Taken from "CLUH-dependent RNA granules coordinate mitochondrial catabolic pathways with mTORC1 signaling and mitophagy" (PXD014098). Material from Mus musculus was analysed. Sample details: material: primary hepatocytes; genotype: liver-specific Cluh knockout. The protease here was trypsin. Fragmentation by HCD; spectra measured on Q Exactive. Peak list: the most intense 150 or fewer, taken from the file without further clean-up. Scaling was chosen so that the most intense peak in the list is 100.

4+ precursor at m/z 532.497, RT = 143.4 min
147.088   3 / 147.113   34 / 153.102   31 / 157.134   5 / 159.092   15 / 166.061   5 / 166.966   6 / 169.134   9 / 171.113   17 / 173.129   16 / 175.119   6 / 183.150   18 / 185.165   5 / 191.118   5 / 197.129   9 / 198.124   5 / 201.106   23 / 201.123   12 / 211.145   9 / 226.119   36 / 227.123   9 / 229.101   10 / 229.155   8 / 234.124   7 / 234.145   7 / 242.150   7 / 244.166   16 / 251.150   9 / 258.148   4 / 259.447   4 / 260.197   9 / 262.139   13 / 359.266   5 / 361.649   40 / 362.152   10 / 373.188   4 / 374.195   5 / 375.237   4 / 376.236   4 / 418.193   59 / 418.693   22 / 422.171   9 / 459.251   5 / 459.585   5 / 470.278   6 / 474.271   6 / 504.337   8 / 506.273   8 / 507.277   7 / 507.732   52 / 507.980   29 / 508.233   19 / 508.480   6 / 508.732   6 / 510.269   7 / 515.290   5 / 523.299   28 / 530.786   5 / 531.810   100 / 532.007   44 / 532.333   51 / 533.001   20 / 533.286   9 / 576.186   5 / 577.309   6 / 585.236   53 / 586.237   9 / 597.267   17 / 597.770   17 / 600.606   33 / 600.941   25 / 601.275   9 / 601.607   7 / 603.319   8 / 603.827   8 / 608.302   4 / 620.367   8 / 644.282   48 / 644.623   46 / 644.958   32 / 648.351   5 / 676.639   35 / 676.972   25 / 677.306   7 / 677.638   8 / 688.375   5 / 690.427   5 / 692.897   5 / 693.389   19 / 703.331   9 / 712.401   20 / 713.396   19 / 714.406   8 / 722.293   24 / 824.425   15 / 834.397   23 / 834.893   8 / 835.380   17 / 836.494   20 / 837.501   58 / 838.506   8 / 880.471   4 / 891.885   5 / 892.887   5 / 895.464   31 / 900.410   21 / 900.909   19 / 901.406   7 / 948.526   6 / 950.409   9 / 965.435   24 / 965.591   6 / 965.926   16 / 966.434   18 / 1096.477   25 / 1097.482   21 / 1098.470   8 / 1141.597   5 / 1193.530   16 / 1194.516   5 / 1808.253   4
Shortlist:
* VPMMNRLGMFDLHYC[+57.0215]DK (near certain)
Modified residues: carbamidomethylation on C15; Molecular formula: C92H143N25O25S4; Explained intensity: 37%; Bonds covered: 10 of 16; From protein: Alpha-1-antiproteinase (SERPINA1, P34955); Position in protein: 240-256; Neutral mass: 2125.959 Da; Order taken from the database: M4-F10
Identified fragments: y1 at 147.11; y2 at 262.14; y3 at 422.17; y4 at 585.24; y5 at 722.29; y5²⁺ at 361.65; y6 at 835.38; y6²⁺ at 418.19; y7 at 950.41; y14²⁺ at 900.41; y14³⁺ at 600.61; y15³⁺ at 644.28; y16³⁺ at 676.64; y16⁴⁺ at 507.73; b2 at 197.13; y14-NH3²⁺ at 891.89; b7-H2O at 824.43; a2 at 169.13; int. HYC[+57.0215]D at 576.19; y5²⁺ M+1 at 362.15; y6²⁺ M+1 at 418.69; y16⁴⁺ M+1 at 507.98; y16⁴⁺ M+2 at 508.23; y16⁴⁺ M+3 at 508.48; y4 M+1 at 586.24; y14³⁺ M+1 at 600.94; y14³⁺ M+2 at 601.28; y14³⁺ M+3 at 601.61; y16³⁺ M+1 at 676.97; y16³⁺ M+2 at 677.31; y16³⁺ M+3 at 677.64; y14²⁺ M+1 at 900.91; y14²⁺ M+2 at 901.41